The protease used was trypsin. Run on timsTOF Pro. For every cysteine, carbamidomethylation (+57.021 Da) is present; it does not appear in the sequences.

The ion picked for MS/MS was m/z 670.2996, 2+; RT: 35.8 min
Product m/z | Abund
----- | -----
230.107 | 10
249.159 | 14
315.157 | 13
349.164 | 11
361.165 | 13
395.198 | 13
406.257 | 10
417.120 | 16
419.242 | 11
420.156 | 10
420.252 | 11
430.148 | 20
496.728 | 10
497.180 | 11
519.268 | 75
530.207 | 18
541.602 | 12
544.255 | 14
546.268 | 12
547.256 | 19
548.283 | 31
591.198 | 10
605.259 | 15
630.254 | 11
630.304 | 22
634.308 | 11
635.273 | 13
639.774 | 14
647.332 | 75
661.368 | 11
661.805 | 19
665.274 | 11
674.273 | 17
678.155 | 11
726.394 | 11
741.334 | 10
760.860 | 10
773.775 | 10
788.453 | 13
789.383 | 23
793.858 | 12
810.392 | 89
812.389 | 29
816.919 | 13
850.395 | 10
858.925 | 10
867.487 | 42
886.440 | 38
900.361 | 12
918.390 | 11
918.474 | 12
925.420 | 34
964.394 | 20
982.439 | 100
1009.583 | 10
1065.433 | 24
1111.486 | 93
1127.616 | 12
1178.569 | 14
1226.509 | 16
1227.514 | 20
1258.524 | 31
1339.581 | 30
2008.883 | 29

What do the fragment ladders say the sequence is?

Converting the precursor at m/z 670.2996 (2+) to neutral mass gives 1338.585 Da.

For the y series, read from the C-terminus and start from water plus a proton (19.018):
y ion 519.268: +500.250 = an unassigned stretch
y ion 647.332: +128.064 = Q
y ion 810.392: +163.060 = Y
y ion 925.420: +115.028 = D
y ion 982.439: +57.019 = G
y ion 1111.486: +129.047 = E
y ion 1226.509: +115.023 = D
Last y ion to MH+: 113.08 = L/I

These singly charged ions give only part of the sequence: LDEGDYQ[500.250]. L = Leu or Ile.

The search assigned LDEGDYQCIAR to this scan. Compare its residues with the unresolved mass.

500.250 Da is C(cam)IAR, whose residues add up to 500.253.
Peptide mass: 1338.587 Da (calculated).

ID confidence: firm, 99%
Annotated peaks:
- 982.439: y8
- 1111.486: y9
- 810.392: y6
- 519.268: y4
- 647.332: y5
- 925.420: y7
- 630.304: y5-NH3
- 1227.514: y10+i
- 530.207: b5
- 1226.509: y10